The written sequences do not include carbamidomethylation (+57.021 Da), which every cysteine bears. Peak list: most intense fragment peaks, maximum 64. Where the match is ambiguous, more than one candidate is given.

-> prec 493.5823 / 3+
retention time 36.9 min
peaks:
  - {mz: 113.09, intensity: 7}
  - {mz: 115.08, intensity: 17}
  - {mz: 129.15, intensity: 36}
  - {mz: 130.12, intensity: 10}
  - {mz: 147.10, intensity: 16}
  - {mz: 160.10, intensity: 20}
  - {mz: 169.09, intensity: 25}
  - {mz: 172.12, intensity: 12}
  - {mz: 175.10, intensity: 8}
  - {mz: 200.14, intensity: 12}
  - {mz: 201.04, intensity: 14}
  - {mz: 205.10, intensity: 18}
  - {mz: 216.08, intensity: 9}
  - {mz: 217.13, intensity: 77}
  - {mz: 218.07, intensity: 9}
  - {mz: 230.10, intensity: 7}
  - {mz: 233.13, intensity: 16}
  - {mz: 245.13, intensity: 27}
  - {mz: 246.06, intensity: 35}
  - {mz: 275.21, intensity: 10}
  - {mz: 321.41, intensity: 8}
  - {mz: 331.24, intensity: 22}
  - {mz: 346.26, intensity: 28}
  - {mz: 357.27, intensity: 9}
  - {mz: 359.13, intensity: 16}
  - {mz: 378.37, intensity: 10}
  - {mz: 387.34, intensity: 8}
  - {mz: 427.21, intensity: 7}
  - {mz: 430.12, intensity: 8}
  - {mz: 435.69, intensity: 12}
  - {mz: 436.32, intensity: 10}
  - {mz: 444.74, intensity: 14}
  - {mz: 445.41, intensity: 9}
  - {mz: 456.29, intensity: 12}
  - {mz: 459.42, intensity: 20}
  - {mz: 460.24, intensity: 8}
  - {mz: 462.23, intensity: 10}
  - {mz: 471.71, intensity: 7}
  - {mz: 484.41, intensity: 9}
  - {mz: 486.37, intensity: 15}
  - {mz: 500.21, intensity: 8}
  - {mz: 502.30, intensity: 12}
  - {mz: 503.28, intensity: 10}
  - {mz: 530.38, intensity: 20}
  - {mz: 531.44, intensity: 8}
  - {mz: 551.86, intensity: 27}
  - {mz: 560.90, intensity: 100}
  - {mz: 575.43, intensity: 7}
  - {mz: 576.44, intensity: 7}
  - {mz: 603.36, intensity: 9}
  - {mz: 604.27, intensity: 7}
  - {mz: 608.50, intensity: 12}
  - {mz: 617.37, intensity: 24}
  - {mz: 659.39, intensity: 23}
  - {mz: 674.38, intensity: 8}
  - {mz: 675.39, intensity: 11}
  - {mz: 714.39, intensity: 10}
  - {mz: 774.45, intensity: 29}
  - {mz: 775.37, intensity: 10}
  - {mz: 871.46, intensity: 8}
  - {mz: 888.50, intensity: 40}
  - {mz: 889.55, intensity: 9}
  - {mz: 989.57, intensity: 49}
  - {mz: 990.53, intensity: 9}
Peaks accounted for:
* 115.08 = b(2)
* 129.15 = y(1)-H2O
* 147.10 = y(1)
* 230.10 = y(4)²⁺
* 246.06 = b(3)
* 275.21 = y(2)
* 331.24 = a(4)
* 346.26 = y(3)
* 359.13 = b(4)
* 444.74 = y(8)²⁺
* 459.42 = y(4)
* 460.24 = y(4)+i
* 462.23 = a(5)
* 530.38 = y(5)
* 531.44 = y(5)+i
* 560.90 = y(10)²⁺
* 608.50 = y(11)-H2O²⁺
* 617.37 = y(11)²⁺
* 659.39 = y(6)
* 774.45 = y(7)
* 775.37 = y(7)+i
* 871.46 = y(8)-NH3
* 888.50 = y(8)
* 889.55 = y(8)+i
* 989.57 = y(9)
* 990.53 = y(9)+i
Plausible peptides:
- GGMIMTNDEAIAKK	confident
Mods: none
Elemental formula: C61H107N17O21S2
Monoisotopic mass: 1477.7269 Da
Backbone bonds with an ion: 12 of 13
From protein: Serine hydroxymethyltransferase (glyA, A0A7Y7QY00)
Residues: 246-259
Order not shown by the fragments: none

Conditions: The study's record names Rhizobium sp. Leaf68 and Sphingomonas sp. Leaf257. Digestion: trypsin. Acquisition details: instrument Orbitrap Fusion, fragmentation HCD. Fragment m/z values are accurate only to about 0.5.